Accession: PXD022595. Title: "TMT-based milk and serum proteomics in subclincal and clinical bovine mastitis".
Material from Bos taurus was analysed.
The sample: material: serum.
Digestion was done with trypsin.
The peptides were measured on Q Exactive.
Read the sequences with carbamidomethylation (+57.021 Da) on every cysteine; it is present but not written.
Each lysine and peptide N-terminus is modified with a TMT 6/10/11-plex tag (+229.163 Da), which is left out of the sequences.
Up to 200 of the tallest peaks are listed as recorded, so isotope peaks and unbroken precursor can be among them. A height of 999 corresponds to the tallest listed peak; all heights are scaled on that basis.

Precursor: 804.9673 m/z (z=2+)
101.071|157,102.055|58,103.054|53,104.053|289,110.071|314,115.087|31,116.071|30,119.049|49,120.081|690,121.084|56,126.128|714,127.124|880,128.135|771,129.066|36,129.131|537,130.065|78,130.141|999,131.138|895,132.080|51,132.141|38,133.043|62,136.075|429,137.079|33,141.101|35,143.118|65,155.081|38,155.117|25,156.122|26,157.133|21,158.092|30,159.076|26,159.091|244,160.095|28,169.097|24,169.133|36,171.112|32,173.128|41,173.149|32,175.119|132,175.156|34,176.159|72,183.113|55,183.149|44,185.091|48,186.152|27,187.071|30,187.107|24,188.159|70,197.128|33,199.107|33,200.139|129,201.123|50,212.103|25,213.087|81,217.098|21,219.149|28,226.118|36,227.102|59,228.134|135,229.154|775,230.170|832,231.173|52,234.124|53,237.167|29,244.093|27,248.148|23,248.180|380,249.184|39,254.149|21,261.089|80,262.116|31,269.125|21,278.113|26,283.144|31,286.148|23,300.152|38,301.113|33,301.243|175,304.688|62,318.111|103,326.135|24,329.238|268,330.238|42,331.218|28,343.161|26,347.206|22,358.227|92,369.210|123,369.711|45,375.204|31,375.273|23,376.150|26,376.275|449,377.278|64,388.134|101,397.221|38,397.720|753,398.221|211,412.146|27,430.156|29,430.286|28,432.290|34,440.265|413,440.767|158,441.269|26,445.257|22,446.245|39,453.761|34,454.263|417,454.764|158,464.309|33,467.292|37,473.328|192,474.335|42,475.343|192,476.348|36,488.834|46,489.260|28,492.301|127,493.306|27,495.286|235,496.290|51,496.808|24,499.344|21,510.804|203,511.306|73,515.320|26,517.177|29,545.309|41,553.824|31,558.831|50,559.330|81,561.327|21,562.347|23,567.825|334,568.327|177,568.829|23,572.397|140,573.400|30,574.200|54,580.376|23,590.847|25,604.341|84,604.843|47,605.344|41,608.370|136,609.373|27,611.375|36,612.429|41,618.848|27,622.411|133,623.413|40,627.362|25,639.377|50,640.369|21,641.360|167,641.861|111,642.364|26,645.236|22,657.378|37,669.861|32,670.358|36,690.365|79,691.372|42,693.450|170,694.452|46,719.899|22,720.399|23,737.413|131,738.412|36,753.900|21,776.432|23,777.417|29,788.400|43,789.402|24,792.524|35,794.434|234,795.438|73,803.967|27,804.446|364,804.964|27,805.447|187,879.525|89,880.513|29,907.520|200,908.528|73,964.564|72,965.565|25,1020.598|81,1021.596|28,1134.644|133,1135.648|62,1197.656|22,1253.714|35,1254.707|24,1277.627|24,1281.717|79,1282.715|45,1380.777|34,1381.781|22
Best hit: QHLEGILNFVPL
Posterior probability: 99%
Competing matches: none in contention
Elemental formula: C73[13C]4H122N17[15N]O19 | Theoretical neutral mass: 1607.9238 Da | Mass error: -2.3 ppm | Matched intensity: 52% | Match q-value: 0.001 | Protein: Complement C2 (C2, Q3SYW2) | Protein's organism: Bos taurus
Peak annotations: 229.15 -> y2 | 358.23 -> b1 | 495.29 -> b2 | 608.37 -> b3 | 737.41 -> b4 | 794.43 -> b5 | 907.52 -> b6 | 454.26 -> b6++ | 1020.60 -> b7 | 510.80 -> b7++ | 1134.64 -> b8 | 567.83 -> b8++ | 1281.72 -> b9 | 641.36 -> b9++ | 1380.78 -> b10 | 445.26 -> b6-H2O++ | 467.29 -> a2 | 580.38 -> a3 | 879.53 -> a6 | 1253.71 -> a9 | 804.96 -> precursor++ | 300.15 -> int. LEG | 375.20 -> int. LNF | 101.07 -> immonium Q | 102.06 -> immonium E | 110.07 -> immonium H | 120.08 -> immonium F | 230.17 -> whole tag | 126.13 -> reporter | 127.12 -> reporter | 128.14 -> reporter | 129.13 -> reporter | 130.14 -> reporter | 131.14 -> reporter | 121.08 -> immonium F isotope | 132.14 -> reporter isotope | 231.17 -> whole tag isotope | 454.76 -> b6++ isotope | 496.29 -> b2 isotope | 511.31 -> b7++ isotope | 568.33 -> b8++ isotope | 568.83 -> b8++ 2nd isotope | 609.37 -> b3 isotope | 641.86 -> b9++ isotope | 642.36 -> b9++ 2nd isotope | 738.41 -> b4 isotope | 795.44 -> b5 isotope | 908.53 -> b6 isotope | 1021.60 -> b7 isotope | 1135.65 -> b8 isotope | 1282.72 -> b9 isotope | 1381.78 -> b10 isotope